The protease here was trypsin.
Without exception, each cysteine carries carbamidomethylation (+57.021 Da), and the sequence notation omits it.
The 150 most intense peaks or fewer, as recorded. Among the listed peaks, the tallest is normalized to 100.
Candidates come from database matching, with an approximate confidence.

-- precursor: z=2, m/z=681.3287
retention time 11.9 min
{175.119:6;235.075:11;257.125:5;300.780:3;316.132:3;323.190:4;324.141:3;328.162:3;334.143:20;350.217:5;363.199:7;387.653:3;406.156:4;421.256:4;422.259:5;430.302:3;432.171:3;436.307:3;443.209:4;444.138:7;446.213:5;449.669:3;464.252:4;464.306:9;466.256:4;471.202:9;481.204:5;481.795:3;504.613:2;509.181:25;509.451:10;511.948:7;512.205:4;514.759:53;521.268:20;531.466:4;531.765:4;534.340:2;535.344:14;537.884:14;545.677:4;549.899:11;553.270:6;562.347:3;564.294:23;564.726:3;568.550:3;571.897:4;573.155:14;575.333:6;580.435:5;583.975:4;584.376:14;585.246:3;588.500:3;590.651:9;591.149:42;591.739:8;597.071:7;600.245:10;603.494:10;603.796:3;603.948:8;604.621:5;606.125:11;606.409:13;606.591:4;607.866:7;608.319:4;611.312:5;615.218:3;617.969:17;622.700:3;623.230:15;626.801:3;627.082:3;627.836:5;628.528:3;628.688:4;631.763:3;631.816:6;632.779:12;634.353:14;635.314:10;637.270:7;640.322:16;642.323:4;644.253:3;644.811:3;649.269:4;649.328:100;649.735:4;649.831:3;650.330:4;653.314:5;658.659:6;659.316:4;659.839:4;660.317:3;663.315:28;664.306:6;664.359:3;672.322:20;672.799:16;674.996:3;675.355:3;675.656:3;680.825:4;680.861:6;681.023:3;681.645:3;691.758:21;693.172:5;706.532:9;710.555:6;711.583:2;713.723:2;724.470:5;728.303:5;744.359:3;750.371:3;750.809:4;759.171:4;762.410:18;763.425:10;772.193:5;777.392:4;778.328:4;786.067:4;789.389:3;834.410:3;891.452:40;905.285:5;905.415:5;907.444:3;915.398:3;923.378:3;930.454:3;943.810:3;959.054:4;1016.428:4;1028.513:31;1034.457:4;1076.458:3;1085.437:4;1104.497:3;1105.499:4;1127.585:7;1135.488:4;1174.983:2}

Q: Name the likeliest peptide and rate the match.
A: M[+15.9949]SVHEQLGTSTR, almost certain

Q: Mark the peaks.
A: y1 175.119, y3 363.199, y5 521.268, y6 634.353, y7 762.410, y8 891.452, y9 1028.513, y9 2+ 514.759, y10 1127.585, y10 2+ 564.294, b2 235.075, b3 334.143, b4 471.202, b5 600.245, b6 728.303, b3-H2O 316.132, b6-CH4SO 664.306, b7-CH4SO 777.392, b8-CH4SO 834.410, a4 443.209, parent-CH4SO 2+ 649.328, parent-H2O 2+ 672.322, parent-CH4SO 2+ isotope 649.831

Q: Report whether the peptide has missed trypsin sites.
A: No missed sites.